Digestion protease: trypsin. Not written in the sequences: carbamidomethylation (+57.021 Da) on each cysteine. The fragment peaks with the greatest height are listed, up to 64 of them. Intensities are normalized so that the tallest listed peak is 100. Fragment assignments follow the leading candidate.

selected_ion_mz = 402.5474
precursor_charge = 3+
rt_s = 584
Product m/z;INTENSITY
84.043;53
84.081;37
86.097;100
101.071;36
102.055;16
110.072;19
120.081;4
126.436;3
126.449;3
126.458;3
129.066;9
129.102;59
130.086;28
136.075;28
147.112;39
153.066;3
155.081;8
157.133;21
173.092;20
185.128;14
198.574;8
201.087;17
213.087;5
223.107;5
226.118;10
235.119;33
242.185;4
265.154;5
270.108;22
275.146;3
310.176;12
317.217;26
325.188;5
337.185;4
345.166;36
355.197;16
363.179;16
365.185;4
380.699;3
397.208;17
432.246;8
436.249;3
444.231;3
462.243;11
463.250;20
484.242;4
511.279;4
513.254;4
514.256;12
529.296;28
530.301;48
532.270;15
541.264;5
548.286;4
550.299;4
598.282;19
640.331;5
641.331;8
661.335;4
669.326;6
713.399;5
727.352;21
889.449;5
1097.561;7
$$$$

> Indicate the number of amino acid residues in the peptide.
Its length is 11 residues.

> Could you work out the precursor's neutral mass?
1204.620 Da, obtained as 3 × (m/z − 1.00728).

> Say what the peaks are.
{"147.112": "y1", "317.217": "y3", "432.246": "y4", "529.296": "y5", "265.154": "y5²⁺", "235.119": "b2", "363.179": "b3", "462.243": "b4", "275.146": "b5²⁺", "129.102": "y1-H2O", "130.086": "y1-NH3", "242.185": "y2-H2O", "511.279": "y5-H2O", "640.331": "y6-NH3", "727.352": "y7-NH3", "345.166": "b3-H2O", "444.231": "b4-H2O", "270.108": "internal PDG", "325.188": "internal PQV", "84.043": "immonium Q-NH3", "84.081": "immonium K-NH3", "86.097": "immonium L/I", "101.071": "immonium Q", "110.072": "immonium H"}

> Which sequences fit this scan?
HPQVSQPDGLK
P(correct): 99%
Probable second peptide in the scan: LAELKKEEAGGSSYK (4+), giving b2 185.128, y2 310.176, y3 397.208, y4 484.242, y5 541.264, y6 598.282